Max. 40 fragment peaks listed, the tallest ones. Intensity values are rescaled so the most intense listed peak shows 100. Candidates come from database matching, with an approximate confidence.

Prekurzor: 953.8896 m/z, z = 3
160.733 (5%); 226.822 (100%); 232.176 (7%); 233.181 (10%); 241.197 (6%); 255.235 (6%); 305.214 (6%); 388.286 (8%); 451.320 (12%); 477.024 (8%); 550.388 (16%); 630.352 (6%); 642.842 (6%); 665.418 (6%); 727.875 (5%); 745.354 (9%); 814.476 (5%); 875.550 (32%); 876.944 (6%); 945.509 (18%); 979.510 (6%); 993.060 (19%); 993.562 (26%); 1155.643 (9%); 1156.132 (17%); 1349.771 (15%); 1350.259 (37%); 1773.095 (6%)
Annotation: 305.21 tag ion, 451.32 y1, 550.39 y2, 665.42 y3, 875.55 y5, 993.06 b10^2, 993.56 b10^2 isotope, 1155.64 b13^2
Peptide call: (tmtpro)-DK(tmtpro)GEAENEAK(tmtpro)PIDVK(tmtpro)
Confidence: 90%
Next best: none
PTMs: a TMTpro tag on the N-terminus, a TMTpro tag on K2, a TMTpro tag on K10 and a TMTpro tag on K15
Chemical formula: C101[13C]28H215N23[15N]8O39
Error: -0.9 ppm
Matched intensity: 31%
Bond coverage: 4 of 14
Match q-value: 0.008
Order not shown by the fragments: D1-K10, P11-I12

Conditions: Digested with trypsin. Instrument used: Orbitrap Fusion Lumos.